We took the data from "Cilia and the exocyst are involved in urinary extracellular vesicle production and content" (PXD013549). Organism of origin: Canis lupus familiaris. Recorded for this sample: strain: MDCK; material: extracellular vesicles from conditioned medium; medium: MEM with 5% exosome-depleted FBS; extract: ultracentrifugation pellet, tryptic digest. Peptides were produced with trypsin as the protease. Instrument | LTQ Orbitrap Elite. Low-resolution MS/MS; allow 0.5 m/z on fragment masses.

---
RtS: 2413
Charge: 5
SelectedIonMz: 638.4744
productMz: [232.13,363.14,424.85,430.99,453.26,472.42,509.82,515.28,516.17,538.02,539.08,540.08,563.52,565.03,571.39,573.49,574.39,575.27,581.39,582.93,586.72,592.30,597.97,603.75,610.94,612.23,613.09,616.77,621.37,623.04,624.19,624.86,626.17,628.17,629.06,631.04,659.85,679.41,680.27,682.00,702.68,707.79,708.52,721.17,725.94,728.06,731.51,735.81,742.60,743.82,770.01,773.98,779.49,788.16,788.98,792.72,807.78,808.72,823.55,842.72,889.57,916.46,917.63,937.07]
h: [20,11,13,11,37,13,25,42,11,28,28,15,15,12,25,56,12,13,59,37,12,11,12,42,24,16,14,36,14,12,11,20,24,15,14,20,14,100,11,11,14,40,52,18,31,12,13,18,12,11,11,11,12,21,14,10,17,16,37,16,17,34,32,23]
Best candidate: (+57.02)-C(+57.02)EHSQALHC(+57.02)HPEAC(+57.02)GPDATC(+57.02)VNRPDGR (unlikely) / C(+57.02)EH(+57.02)SQALHC(+57.02)HPEAC(+57.02)GPDATC(+57.02)VNRPDGR (unlikely) / C(+57.02)EHSQALHC(+57.02)H(+57.02)PEAC(+57.02)GPDATC(+57.02)VNRPDGR (unlikely) / C(+57.02)EHSQALH(+57.02)C(+57.02)HPEAC(+57.02)GPDATC(+57.02)VNRPDGR (unlikely)
Precursor neutral mass: 3187.336 Da
Labelled peaks under the best match:
232.13  y2
573.49  y10^2
679.41  y12^2
788.16  y14^2
823.55  y15^2
571.39  b4
807.78  b13^2
916.46  b15^2
707.79  y13^2 or b11^2